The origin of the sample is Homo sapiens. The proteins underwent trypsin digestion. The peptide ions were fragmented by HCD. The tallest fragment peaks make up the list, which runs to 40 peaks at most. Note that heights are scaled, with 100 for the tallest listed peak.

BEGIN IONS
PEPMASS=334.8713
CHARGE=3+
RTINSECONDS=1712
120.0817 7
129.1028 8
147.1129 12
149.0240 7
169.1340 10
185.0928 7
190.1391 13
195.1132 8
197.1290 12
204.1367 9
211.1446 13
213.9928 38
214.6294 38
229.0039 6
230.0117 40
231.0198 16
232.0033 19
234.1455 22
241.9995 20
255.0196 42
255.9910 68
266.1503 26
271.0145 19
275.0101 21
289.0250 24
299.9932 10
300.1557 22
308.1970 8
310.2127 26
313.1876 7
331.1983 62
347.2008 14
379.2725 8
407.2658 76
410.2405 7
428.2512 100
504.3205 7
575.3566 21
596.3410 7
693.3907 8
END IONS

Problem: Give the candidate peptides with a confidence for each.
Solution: LPVPPAPPSK [0.99]

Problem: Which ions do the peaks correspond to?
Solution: 147.11: y1, 234.15: y2, 331.20: y3, 428.25: y4, 214.63: y4++, 596.34: y6, 693.39: y7, 347.20: y7++, 211.14: b2, 310.21: b3, 407.27: b4, 504.32: b5, 575.36: b6, 129.10: y1-H2O, 313.19: y3-H2O, 410.24: y4-H2O, 379.27: a4, 169.13: int PV-CO, 185.09: int PS, 195.11: int PP, 197.13: int PV, 266.15: int PPA

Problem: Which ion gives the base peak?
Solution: That's y4 at m/z 428.2512, in other words the last 4 residues (PPSK), charge 1+.

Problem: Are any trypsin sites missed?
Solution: The peptide contains none.